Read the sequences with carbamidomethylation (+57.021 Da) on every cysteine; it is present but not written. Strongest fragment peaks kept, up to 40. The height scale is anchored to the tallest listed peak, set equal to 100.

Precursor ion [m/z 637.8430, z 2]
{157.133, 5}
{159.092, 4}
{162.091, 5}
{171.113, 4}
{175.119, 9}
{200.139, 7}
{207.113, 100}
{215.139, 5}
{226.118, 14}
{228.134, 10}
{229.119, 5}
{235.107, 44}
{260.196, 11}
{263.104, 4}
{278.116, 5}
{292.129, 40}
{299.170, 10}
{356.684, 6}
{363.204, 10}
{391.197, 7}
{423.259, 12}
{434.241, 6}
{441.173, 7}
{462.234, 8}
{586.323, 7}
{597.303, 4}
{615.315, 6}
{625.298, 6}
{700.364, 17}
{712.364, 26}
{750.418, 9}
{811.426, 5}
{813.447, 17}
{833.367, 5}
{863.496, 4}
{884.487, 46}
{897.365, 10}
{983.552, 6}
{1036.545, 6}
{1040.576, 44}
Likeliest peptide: SFGVAINYYIK - 99%
PTMs: none
Formula: C62H91N13O16
Calculated mass: 1273.6707 Da
Explained intensity: 75%
Order taken from the database: S1-F2, I10-K11
Identified fragments: 207.11 a2 | 884.49 y7 | 235.11 b2 | 1040.58 y9 | 292.13 b3 | 700.36 y5 | 813.45 y6 | 423.26 y3 | 260.20 y2 | 228.13 int. IN | 299.17 int. AIN | 363.20 a4 | 462.23 b5 | 441.17 int. NYY | 200.14 int. IN-CO | 391.20 b4 | 586.32 y4 | 983.55 y8 | 434.24 a5 | 278.12 int. NY | 171.11 int. VA

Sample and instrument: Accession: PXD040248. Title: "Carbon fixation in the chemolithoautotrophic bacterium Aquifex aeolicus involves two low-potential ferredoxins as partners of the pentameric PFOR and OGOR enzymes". Sample source (organism): Aquifex aeolicus. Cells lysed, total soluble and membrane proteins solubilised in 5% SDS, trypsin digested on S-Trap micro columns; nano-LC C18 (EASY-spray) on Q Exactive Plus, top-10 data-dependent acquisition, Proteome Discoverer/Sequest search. Experimental condition: strain: VF5; material: cells; medium: SME mineral medium with thiosulfate under H2/CO2; time: late exponential phase; extract: total protein extract (5% SDS), S-Trap digestion. The proteins underwent trypsin digestion. The fragments were produced by HCD.